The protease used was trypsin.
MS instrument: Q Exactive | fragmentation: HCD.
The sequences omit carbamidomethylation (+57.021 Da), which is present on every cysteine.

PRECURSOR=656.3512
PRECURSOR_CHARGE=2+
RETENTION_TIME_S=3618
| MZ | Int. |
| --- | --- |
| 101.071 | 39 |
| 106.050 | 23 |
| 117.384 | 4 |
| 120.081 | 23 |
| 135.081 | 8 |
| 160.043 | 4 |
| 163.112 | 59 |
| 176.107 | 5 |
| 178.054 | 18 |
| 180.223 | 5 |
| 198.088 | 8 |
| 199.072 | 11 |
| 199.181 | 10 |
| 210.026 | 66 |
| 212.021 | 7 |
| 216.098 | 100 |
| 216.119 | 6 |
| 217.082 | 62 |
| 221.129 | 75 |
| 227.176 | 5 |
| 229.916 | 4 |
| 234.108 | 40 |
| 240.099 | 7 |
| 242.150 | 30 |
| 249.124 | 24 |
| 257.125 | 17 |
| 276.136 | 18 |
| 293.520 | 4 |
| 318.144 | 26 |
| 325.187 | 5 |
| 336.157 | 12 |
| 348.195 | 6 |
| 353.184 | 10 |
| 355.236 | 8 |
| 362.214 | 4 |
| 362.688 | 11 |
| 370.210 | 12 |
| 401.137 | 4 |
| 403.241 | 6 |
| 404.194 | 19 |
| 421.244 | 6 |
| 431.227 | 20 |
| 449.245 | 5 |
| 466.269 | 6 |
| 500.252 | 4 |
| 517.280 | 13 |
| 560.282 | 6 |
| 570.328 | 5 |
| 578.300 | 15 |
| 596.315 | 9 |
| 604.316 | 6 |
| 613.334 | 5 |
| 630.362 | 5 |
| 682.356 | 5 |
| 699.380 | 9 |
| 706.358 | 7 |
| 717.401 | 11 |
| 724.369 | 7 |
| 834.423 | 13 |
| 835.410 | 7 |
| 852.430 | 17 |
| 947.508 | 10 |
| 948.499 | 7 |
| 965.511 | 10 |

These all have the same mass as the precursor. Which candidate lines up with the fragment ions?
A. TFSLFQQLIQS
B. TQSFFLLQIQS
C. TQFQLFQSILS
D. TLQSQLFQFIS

Choice A (TFSLFQQLIQS).

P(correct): 99%
Labelled peaks:
mz,ion
101.071,imm Q
106.050,y1
120.081,imm F
199.181,internal LI-CO
216.098,y2-H2O
217.082,y2-NH3
221.129,a2
227.176,internal LI
234.108,y2
242.150,internal QL
249.124,b2
257.125,internal QQ
276.136,internal FQ
318.144,b3-H2O
336.157,b3
348.195,internal FSL
355.236,internal QLI
370.210,internal QQL
404.194,internal FQQ
421.244,a4
431.227,b4-H2O
449.245,b4
517.280,internal LFQQ
570.328,y5-H2O
578.300,b5-H2O
596.315,b5
706.358,b6-H2O
724.369,b6
834.423,b7-H2O
835.410,b7-NH3
852.430,b7
947.508,b8-H2O
948.499,b8-NH3
965.511,b8